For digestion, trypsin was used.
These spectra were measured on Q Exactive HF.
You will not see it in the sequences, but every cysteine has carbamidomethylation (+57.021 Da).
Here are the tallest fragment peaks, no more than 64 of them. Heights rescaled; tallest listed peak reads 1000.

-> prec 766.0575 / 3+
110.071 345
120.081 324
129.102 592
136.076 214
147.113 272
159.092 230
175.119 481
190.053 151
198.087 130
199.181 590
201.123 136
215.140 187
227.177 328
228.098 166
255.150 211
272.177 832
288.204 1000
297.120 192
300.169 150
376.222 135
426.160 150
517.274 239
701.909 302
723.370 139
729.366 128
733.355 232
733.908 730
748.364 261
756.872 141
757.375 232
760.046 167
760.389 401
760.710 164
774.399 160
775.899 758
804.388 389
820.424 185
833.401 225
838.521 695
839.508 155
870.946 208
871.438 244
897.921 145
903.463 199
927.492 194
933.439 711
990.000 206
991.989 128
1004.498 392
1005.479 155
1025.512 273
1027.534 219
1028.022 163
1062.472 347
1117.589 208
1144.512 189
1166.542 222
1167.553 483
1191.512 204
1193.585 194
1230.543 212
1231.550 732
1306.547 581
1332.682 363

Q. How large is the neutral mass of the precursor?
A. Applying (m/z − 1.00728) × 3 yields 2295.151 Da.

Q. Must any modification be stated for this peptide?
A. Nope.

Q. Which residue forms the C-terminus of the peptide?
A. Residue: arginine (R).

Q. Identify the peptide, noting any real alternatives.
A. QNAELTGHISQLTEEKNDLR (99%)

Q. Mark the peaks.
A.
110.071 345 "Imm-H"
120.081 324 "?"
129.102 592 "?"
136.076 214 "?"
147.113 272 "?"
159.092 230 "?"
175.119 481 "y1+"
190.053 151 "?"
198.087 130 "?"
199.181 590 "?"
201.123 136 "?"
215.140 187 "?"
227.177 328 "?"
228.098 166 "?"
255.150 211 "?"
272.177 832 "?"
288.204 1000 "y2+"
297.120 192 "b3-NH3+"
300.169 150 "?"
376.222 135 "?"
426.160 150 "b4-NH3+"
517.274 239 "y4+"
701.909 302 "?"
723.370 139 "y19+++"
729.366 128 "?"
733.355 232 "?"
733.908 730 "?"
748.364 261 "?"
756.872 141 "?"
757.375 232 "y6-NH3+"
760.046 167 "parent-H2O+++"
760.389 401 "parent-NH3+++"
760.710 164 "?"
774.399 160 "?"
775.899 758 "?"
804.388 389 "?"
820.424 185 "y14++"
833.401 225 "b8-H2O+"
838.521 695 "?"
839.508 155 "?"
870.946 208 "y15++"
871.438 244 "?"
897.921 145 "?"
903.463 199 "y7+"
927.492 194 "y16++"
933.439 711 "?"
990.000 206 "?"
991.989 128 "?"
1004.498 392 "y8+"
1005.479 155 "?"
1025.512 273 "?"
1027.534 219 "y18++"
1028.022 163 "?"
1062.472 347 "?"
1117.589 208 "y9+"
1144.512 189 "?"
1166.542 222 "?"
1167.553 483 "?"
1191.512 204 "?"
1193.585 194 "?"
1230.543 212 "?"
1231.550 732 "?"
1306.547 581 "?"
1332.682 363 "y11+"